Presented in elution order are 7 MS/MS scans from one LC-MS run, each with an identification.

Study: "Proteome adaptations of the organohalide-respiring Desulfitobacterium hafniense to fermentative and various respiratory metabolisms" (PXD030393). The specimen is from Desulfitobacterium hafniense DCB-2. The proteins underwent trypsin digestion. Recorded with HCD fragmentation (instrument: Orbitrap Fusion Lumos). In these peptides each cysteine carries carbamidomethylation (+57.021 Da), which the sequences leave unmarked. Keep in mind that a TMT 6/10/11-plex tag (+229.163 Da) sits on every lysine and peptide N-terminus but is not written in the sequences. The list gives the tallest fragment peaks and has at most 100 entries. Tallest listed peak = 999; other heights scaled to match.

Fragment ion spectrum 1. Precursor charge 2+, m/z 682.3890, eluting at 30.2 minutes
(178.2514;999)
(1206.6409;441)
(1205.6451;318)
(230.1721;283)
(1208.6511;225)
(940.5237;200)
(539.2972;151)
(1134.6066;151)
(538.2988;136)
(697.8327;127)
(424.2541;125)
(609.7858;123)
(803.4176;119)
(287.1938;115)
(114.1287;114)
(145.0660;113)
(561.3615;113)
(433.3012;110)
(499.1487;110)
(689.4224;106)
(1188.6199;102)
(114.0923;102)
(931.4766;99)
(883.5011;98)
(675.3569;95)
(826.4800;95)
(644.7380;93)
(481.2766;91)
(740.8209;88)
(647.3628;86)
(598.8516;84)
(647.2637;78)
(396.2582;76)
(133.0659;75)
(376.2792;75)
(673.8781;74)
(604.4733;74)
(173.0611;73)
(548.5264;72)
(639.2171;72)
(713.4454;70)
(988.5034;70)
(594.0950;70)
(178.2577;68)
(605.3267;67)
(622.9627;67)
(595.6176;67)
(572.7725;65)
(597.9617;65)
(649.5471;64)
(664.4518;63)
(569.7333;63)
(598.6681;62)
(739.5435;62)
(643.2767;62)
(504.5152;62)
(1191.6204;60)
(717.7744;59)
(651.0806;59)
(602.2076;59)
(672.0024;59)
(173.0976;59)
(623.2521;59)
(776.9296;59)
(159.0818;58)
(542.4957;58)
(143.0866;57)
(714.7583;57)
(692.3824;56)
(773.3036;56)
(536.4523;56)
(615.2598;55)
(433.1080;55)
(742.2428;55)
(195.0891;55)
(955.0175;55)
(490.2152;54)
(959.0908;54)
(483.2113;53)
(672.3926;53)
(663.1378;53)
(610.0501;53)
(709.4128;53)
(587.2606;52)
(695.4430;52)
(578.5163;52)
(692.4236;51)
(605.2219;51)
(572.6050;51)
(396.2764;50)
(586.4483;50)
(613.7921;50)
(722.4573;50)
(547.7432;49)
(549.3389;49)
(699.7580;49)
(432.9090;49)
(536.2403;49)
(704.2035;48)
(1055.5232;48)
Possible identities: {"GHGGHQQGK": "99%"}
Species: Desulfitobacterium hafniense; Order taken from the database: none
Peak assignments:
230.1721: whole tag
287.1938: b1+
376.2792: y1+
396.2582: a2+
424.2541: b2+
433.3012: y2+
481.2766: b3+
538.2988: b4+
539.2972: y8++
561.3615: y3+
647.3628: a5+
672.3926: y4-NH3+
673.8781: p-NH3++
675.3569: b5+
689.4224: y4+
803.4176: b6+
826.4800: y5+
883.5011: y6+
931.4766: b7+
940.5237: y7+
988.5034: b8+

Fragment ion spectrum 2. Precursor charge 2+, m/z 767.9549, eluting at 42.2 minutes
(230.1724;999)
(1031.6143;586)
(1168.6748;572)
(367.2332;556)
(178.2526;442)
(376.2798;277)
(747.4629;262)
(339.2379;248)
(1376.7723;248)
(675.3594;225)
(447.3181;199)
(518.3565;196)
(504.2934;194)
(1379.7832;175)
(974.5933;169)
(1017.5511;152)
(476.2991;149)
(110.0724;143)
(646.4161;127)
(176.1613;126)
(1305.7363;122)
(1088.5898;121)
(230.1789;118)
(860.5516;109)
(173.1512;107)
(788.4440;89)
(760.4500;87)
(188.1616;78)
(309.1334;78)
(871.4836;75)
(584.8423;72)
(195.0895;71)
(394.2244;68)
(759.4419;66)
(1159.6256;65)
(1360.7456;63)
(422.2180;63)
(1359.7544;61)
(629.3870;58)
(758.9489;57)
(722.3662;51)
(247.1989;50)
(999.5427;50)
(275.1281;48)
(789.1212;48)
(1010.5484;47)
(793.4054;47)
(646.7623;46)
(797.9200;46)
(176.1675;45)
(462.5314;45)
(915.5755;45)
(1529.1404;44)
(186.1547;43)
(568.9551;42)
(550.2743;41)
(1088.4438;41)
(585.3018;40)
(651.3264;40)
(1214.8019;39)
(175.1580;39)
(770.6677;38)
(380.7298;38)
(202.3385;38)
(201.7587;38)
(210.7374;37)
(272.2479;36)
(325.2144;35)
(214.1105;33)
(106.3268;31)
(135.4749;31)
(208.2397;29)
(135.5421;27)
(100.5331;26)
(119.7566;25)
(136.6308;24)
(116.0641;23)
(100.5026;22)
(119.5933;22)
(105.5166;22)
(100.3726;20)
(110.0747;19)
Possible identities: {"HHGNITQAAK": "99%"}
Species: Desulfitobacterium hafniense; Order taken from the database: none
Peak assignments:
110.0724: imm. H
195.0895: HG internal
230.1724: whole tag
309.1334: HGN internal
339.2379: a1+
367.2332: b1+
376.2798: y1+
422.2180: HGNI internal
447.3181: y2+
476.2991: a2+
504.2934: b2+
518.3565: y3+
584.8423: y9++
629.3870: y4-NH3+
646.4161: y4+
675.3594: b4+
747.4629: y5+
758.9489: p-H2O++
759.4419: p-NH3++
760.4500: a5+
788.4440: b5+
860.5516: y6+
871.4836: b6-H2O+
974.5933: y7+
999.5427: b7-H2O+
1017.5511: b7+
1031.6143: y8+
1088.5898: b8+
1159.6256: b9+
1168.6748: y9+

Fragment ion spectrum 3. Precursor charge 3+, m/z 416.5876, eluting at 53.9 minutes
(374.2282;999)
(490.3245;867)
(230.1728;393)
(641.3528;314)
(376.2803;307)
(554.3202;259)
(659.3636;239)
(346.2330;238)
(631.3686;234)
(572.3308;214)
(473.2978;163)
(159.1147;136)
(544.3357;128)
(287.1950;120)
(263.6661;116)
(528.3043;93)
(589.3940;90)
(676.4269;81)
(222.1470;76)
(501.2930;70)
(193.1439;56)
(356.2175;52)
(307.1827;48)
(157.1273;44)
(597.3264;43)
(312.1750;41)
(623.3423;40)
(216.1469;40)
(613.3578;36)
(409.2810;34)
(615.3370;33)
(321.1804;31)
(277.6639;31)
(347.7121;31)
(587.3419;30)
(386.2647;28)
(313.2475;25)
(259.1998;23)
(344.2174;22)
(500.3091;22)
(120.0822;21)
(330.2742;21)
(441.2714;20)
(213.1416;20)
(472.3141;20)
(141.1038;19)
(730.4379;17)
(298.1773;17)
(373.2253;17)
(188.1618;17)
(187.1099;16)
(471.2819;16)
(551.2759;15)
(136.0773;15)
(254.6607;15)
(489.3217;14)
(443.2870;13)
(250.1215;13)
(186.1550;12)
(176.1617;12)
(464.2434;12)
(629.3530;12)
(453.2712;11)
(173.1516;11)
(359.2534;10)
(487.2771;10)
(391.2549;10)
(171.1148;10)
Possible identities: {"GSPTSVNK": "99%"}
Species: Desulfitobacterium hafniense; Order taken from the database: none
Peak assignments:
159.1147: SV-CO internal
187.1099: SV internal
230.1728: whole tag
259.1998: a1+
287.1950: b1+
346.2330: a2+
356.2175: b2-H2O+
359.2534: y1-NH3+
374.2282: b2+
376.2803: y1+
443.2870: a3+
453.2712: b3-H2O+
471.2819: b3+
472.3141: y2-H2O+
473.2978: y2-NH3+
490.3245: y2+
544.3357: a4+
554.3202: b4-H2O+
572.3308: b4+
589.3940: y3+
631.3686: a5+
641.3528: b5-H2O+
659.3636: b5+
676.4269: y4+

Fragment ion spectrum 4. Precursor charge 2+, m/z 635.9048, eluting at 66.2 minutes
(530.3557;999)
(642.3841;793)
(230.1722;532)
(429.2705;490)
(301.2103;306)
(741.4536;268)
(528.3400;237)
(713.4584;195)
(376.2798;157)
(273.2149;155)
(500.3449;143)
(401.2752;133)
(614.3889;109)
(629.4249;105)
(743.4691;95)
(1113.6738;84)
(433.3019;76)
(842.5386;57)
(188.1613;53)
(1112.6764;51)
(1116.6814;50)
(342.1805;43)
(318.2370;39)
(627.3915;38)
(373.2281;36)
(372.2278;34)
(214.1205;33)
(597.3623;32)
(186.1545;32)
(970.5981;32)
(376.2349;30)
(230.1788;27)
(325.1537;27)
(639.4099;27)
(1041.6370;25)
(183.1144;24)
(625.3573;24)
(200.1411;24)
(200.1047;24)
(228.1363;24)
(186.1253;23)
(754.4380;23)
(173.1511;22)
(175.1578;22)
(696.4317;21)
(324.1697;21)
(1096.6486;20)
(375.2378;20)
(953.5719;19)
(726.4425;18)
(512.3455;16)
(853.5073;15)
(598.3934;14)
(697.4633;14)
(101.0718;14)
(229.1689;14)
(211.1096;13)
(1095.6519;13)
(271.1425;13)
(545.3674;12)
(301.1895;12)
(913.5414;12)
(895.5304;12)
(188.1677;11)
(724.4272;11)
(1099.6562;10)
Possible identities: {"AQVNVPGK": "99%"}
Species: Desulfitobacterium hafniense; Order taken from the database: none
Peak assignments:
101.0718: imm. Q
186.1253: VN-CO internal
200.1411: QV-CO internal
214.1205: VN internal
228.1363: QV internal
230.1722: whole tag
273.2149: a1+
301.2103: b1+
342.1805: QVN internal
376.2798: y1+
401.2752: a2+
429.2705: b2+
433.3019: y2+
500.3449: a3+
512.3455: y3-H2O+
528.3400: b3+
530.3557: y3+
614.3889: a4+
625.3573: b4-NH3+
627.3915: p-NH3++
629.4249: y4+
642.3841: b4+
713.4584: a5+
724.4272: b5-NH3+
726.4425: y5-NH3+
741.4536: b5+
743.4691: y5+
842.5386: y6+
895.5304: b7+
953.5719: y7-NH3+
970.5981: y7+

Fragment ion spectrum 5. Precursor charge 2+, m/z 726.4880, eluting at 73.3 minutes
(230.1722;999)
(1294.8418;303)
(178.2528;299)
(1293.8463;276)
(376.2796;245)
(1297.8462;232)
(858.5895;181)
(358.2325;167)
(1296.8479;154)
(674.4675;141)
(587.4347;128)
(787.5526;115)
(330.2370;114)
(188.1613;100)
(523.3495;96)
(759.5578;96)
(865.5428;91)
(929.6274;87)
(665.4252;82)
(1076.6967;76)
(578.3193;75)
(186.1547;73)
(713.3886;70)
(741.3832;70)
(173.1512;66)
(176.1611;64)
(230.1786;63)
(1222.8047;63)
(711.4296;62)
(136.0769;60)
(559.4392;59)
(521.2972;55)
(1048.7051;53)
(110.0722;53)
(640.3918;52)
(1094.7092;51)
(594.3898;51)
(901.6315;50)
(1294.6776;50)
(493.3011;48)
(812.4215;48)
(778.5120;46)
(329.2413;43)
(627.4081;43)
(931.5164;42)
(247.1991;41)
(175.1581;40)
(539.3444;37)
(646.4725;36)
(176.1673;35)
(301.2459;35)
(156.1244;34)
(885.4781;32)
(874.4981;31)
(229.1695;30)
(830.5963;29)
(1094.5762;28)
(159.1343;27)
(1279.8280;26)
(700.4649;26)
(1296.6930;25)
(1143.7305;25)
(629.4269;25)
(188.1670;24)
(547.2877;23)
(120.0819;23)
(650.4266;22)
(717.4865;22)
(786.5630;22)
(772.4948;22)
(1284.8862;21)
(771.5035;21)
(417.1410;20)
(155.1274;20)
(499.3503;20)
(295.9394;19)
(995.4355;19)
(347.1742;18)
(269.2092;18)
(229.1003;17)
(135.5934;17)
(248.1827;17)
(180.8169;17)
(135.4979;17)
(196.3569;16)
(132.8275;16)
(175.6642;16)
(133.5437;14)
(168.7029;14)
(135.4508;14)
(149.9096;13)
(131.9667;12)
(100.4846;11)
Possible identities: {"KSIAAFK": "99%"}
Species: Desulfitobacterium hafniense; Order taken from the database: none
Peak assignments:
120.0819: imm. F
230.1722: whole tag
376.2796: y1+
523.3495: y2+
559.4392: a1+
587.4347: b1+
594.3898: y3+
646.4725: a2+
665.4252: y4+
674.4675: b2+
717.4865: p-H2O++
759.5578: a3+
778.5120: y5+
787.5526: b3+
830.5963: a4+
858.5895: b4+
865.5428: y6+
901.6315: a5+
929.6274: b5+
1048.7051: a6+
1076.6967: b6+

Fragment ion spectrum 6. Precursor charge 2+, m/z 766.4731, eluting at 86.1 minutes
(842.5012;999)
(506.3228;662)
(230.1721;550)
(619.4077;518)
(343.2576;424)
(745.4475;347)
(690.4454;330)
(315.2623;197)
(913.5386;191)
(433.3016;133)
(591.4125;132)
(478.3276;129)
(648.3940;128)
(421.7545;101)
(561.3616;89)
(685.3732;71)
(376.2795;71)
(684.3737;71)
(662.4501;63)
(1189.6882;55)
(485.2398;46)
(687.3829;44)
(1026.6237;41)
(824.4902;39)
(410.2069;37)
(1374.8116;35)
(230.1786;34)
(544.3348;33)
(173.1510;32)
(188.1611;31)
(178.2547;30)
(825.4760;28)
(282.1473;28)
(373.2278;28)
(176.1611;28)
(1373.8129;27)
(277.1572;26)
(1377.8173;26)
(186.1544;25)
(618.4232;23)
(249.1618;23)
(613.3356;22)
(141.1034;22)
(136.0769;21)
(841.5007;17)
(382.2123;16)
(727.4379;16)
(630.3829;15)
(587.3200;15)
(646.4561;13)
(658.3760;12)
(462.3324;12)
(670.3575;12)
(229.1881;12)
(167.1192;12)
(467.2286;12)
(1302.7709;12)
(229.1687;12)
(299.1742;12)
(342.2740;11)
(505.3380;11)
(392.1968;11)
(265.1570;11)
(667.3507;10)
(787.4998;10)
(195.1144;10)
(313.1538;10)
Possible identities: {"LYLAPPSQGK": "99%"}
Species: Desulfitobacterium hafniense; Order taken from the database: none
Peak assignments:
136.0769: imm. Y
167.1192: PP-CO internal
195.1144: PP internal
230.1721: whole tag
249.1618: YL-CO internal
277.1572: YL internal
282.1473: PPS internal
313.1538: PSQ internal
315.2623: a1+
343.2576: b1+
373.2278: y5++
376.2795: y1+
410.2069: PPSQ internal
421.7545: y6++
433.3016: y2+
467.2286: PPSQG internal
478.3276: a2+
506.3228: b2+
544.3348: y3-NH3+
561.3616: y3+
591.4125: a3+
619.4077: b3+
630.3829: y4-H2O+
648.3940: y4+
662.4501: a4+
690.4454: b4+
727.4379: y5-H2O+
745.4475: y5+
787.4998: b5+
824.4902: y6-H2O+
825.4760: y6-NH3+
842.5012: y6+
913.5386: y7+
1026.6237: y8+
1189.6882: y9+

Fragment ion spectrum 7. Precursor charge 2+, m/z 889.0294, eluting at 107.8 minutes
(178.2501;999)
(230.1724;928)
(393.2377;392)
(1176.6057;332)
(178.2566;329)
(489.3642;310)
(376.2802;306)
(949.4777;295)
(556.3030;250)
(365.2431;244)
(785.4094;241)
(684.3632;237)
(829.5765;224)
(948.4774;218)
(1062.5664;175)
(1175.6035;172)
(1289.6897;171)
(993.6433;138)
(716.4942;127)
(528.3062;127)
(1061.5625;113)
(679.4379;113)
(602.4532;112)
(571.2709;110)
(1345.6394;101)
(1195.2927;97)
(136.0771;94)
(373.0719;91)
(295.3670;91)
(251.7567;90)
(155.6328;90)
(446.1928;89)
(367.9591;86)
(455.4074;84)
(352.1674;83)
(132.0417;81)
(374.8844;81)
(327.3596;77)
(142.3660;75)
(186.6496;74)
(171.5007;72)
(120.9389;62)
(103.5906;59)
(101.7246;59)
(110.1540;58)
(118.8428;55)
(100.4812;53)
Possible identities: {"YYQTYLNILK": "99%"}
Species: Desulfitobacterium hafniense; Order taken from the database: none
Peak assignments:
136.0771: imm. Y
230.1724: whole tag
365.2431: a1+
376.2802: y1+
393.2377: b1+
489.3642: y2+
528.3062: a2+
556.3030: b2+
602.4532: y3+
684.3632: b3+
716.4942: y4+
785.4094: b4+
829.5765: y5+
948.4774: b5+
1061.5625: b6+
1175.6035: b7+